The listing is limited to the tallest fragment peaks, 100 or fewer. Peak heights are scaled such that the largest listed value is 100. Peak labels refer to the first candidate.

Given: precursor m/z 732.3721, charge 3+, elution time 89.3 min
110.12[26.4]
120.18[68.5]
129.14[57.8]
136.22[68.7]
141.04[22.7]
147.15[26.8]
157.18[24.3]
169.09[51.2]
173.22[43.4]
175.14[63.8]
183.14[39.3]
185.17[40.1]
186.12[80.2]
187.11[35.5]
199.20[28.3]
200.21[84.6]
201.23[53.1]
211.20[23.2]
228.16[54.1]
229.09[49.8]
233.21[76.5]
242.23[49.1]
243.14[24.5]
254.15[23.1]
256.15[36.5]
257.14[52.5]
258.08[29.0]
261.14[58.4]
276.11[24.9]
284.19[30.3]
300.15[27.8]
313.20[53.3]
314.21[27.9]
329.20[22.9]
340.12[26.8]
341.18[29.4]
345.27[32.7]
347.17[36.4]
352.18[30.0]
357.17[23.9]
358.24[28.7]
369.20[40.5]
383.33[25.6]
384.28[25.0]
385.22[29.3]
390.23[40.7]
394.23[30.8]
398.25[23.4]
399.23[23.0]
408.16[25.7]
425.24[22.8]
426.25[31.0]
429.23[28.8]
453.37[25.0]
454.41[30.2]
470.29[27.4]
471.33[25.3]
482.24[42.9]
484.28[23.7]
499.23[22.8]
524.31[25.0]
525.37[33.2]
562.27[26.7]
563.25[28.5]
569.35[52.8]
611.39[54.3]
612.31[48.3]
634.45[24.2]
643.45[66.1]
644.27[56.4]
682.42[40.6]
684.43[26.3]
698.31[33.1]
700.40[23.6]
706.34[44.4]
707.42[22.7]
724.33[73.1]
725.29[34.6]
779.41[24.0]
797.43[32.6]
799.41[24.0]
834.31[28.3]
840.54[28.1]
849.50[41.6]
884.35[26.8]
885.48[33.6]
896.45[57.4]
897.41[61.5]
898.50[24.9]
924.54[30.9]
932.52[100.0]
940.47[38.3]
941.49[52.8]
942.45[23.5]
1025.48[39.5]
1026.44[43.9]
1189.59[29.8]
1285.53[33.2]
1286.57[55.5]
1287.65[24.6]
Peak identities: 136.22 -> immonium Y | 157.18 -> y1-H2O+ | 175.14 -> y1+ | 186.12 -> b2+ | 256.15 -> y2-H2O+ | 257.14 -> b3+ | 300.15 -> a4+ | 429.23 -> b5+ | 524.31 -> y4+ | 611.39 -> y5+ | 634.45 -> y11-H2O++ | 643.45 -> y11++ | 684.43 -> b8+ | 724.33 -> y6+ | 725.29 -> y6+ isotope | 779.41 -> b9-H2O+ | 797.43 -> b9+ | 884.35 -> y16++ | 896.45 -> y8+ | 1025.48 -> y9+ | 1285.53 -> y11+
Ranked matches:
1. GQAATPASLLPYEGDLSSYVR (confidence 98%)
Modifications: none | Precursor error: +1.8 ppm | Share of listed intensity explained: 24% | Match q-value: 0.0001 | From protein: Uncharacterized protein (SPN3US_0169, G5DER2) | Position in protein: 423-443 | Species: Salmonella phage | Measured neutral mass: 2194.094 Da

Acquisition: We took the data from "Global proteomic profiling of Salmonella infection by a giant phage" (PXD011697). Sample from Salmonella phage SPN3US. Recorded for this sample: material: cells; medium: M9CA medium with glucose. The digestion used trypsin. The data come from Orbitrap Fusion Lumos. Fragments were measured at unit resolution, so match them within 0.5 m/z.